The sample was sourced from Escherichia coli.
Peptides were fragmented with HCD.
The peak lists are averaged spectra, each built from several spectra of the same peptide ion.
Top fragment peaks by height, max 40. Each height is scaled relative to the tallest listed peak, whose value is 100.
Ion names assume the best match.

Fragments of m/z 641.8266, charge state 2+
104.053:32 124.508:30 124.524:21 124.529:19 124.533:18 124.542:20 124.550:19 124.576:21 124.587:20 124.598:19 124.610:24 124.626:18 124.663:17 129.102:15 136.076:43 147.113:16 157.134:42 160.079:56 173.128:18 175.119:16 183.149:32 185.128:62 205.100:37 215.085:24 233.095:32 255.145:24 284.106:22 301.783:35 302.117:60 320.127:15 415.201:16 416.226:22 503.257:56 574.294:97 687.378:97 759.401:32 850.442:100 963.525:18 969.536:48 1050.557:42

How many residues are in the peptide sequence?
The peptide is 12 residues long.

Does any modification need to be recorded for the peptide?
No modification to report.

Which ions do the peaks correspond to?
175.119 y1 +R | 416.226 y4 +GSP | 503.257 y5 +S | 574.294 y6 +A | 687.378 y7 +L | 850.442 y8 +Y | 963.525 y9 +L | 1050.557 y10 +S | 233.095 b2 +MT | 320.127 b3 +S | 255.145 y2-NH3 | 215.085 b2-H2O | 302.117 b3-H2O | 415.201 b4-H2O | 205.100 a2 | 157.134 int. LA-CO | 185.128 int. LA | 104.053 immonium M | 136.076 immonium Y

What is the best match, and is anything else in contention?
MTSLYLASGSPR
Confidence: 99%

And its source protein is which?
dTTP/UTP pyrophosphatase (yhdE, P25536), residues 1 to 12.

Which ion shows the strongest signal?
m/z 850.442 represents y8, namely the last 8 residues (YLASGSPR), charge 1+.

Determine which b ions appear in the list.
b2 and b3.